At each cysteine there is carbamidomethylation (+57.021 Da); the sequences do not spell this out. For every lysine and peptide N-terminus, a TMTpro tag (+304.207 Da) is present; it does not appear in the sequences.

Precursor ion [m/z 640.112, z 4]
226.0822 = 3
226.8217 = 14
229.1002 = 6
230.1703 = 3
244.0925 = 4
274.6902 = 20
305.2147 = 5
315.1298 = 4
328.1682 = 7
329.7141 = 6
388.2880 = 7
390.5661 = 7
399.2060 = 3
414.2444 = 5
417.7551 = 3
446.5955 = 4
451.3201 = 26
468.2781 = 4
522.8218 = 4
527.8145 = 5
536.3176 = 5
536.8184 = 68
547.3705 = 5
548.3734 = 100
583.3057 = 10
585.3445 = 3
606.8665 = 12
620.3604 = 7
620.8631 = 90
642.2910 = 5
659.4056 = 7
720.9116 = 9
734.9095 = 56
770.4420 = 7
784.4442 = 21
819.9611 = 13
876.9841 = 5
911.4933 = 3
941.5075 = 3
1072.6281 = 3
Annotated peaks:
451.32 → y1 +K
548.37 → y2 +P
274.69 → y2++
468.28 → b1 +Y
583.31 → b2 +D
1072.63 → b4 +GK
536.82 → b4++
585.34 → b5++ +P
620.86 → b6++ +A
734.91 → b8++ +PM
784.44 → b9++ +V
819.96 → b10++ +A
876.98 → b11++ +N
941.51 → b12++ +E
659.41 → y3-NH3
527.81 → b4-H2O++
226.08 → int NE-H2O
229.10 → int PM
244.09 → int NE
315.13 → int ANE
328.17 → int PMV
399.21 → int APMV
642.29 → int PMVANE
305.21 → whole tag
Best candidate: YDGKPAPMVANEQPK
Match confidence: 99%
Elemental formula: C96[13C]21H188N22[15N]6O32S
Theoretical neutral mass: 2556.4192 Da
Matched intensity: 82%
Backbone bonds with an ion: 12 of 14
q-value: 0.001
Organism: Bdellovibrio bacteriovorus
Order not fixed by the main ion series: G3-K4, P7-M8

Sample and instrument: The sample was digested using trypsin. MS instrument: Orbitrap Fusion Lumos.